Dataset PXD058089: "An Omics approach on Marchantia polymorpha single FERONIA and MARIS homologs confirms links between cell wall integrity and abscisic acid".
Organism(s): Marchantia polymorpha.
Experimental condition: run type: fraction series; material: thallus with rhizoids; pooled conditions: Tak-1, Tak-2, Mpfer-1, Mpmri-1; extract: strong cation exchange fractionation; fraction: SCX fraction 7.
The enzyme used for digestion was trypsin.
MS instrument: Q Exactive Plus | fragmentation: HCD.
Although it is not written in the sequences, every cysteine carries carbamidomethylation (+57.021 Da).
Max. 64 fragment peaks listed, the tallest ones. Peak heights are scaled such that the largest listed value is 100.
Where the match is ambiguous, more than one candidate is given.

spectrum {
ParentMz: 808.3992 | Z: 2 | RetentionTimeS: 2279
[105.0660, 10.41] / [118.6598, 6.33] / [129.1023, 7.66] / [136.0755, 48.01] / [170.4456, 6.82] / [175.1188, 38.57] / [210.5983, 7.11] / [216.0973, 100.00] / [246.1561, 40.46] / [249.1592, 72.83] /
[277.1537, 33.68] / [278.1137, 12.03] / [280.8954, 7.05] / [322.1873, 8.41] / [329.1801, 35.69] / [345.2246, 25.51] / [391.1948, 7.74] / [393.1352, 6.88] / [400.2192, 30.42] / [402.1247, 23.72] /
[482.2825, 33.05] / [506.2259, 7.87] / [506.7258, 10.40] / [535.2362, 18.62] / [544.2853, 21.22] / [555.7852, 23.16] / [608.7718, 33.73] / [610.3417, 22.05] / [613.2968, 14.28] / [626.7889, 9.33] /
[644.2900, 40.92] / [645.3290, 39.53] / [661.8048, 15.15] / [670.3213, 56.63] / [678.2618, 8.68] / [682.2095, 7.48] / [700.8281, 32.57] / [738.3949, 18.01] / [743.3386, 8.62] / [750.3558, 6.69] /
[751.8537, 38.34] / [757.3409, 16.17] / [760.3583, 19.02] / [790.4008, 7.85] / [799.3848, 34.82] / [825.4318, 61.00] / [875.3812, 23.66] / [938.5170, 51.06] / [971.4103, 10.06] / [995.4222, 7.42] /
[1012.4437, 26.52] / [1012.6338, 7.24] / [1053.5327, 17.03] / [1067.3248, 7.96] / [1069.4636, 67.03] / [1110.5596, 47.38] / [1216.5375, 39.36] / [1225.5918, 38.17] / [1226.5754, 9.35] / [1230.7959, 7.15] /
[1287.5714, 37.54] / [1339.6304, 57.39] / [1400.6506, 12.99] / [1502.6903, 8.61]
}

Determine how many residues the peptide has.
Residues: 14.

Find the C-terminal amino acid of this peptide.
Arginine, i.e. R.

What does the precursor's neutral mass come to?
1614.784 Da, where the mass equals 2 times (m/z − 1.00728).

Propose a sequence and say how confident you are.
IYNDGDLSQQHVAR - fairly confident

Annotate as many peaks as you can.
136.0755: imm. Y, 175.1188: y1, 216.0973: int(SQ), 246.1561: y2, 249.1592: a2, 277.1537: b2, 278.1137: int(YN), 329.1801: int(LSQ), 345.2246: y3, 391.1948: b3, 402.1247: int(NDGD), 482.2825: y4, 506.2259: b4, 555.7852: y10^2+, 610.3417: y5, 613.2968: y11^2+, 661.8048: y12-17^2+, 670.3213: y12^2+, 738.3949: y6, 743.3386: y13-17^2+, 751.8537: y13^2+, 799.3848: parent-18^2+, 825.4318: y7, 938.5170: y8, 1053.5327: y9, 1110.5596: y10, 1225.5918: y11, 1339.6304: y12, 1502.6903: y13

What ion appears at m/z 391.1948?
The ion b3 accounts for m/z 391.1948: the first 3 residues (IYN), charge 1+.

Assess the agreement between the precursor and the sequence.
The theoretical value, m/z 808.3948, yields a relative error of +5.5 ppm.

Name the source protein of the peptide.
Nucleolar complex-associated protein 3 N-terminal domain-containing protein (AXG93_2490s1290, A0A176W5M6), residues 1052 to 1065; the same sequence is also encoded elsewhere (other genes: 1).